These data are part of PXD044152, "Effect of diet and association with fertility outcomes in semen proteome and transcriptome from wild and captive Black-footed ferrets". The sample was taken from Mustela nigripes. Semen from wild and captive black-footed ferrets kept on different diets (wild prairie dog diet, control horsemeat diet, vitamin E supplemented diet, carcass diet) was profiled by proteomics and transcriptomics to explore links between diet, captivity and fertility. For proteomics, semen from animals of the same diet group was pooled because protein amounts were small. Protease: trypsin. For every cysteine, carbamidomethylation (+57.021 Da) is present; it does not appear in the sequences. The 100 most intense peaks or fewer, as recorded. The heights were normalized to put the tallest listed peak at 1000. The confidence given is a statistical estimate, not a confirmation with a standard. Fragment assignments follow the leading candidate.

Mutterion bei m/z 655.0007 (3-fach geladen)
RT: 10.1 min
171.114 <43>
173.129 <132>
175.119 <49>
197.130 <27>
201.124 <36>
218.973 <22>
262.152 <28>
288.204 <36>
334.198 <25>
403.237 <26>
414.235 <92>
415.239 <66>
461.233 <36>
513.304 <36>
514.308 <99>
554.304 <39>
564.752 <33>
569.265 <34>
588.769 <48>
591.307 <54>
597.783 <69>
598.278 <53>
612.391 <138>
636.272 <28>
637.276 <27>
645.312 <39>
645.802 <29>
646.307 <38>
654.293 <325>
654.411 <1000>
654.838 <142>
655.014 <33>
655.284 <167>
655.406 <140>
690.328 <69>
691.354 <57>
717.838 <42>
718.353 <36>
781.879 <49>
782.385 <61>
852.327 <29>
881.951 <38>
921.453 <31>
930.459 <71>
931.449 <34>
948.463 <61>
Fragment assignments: y1+ +R 175.119; y2+ +I 288.204; y4+ +HE 554.304; y5+ +H 691.354; y8+ +GEA 948.463; y12++ 717.838; y13++ +K 781.879; y15++ +TV 881.951; b2+ +TV 201.124; y8-H2O+ 930.459; y8-NH3+ 931.449; a2+ 173.129; y13++ iso1 782.385
Sequence: TVTVKEEEVGEAHHEIR
Certainty: 99%
Modifications: none
Calculated monoisotopic mass: 1961.9807 Da
Share of listed intensity explained: 19%
Cleavages seen: 8 of 16
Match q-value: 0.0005
From protein: Disintegrin and metalloproteinase domain-containing protein 21-like (LOC101683090, A0A8U0NHF5)
Residues: 731-747
Neutral mass: 1961.980 Da
Order not fixed by the main ion series: T1-V2, T3-V4, E6-V9, G10-A12, H14-E15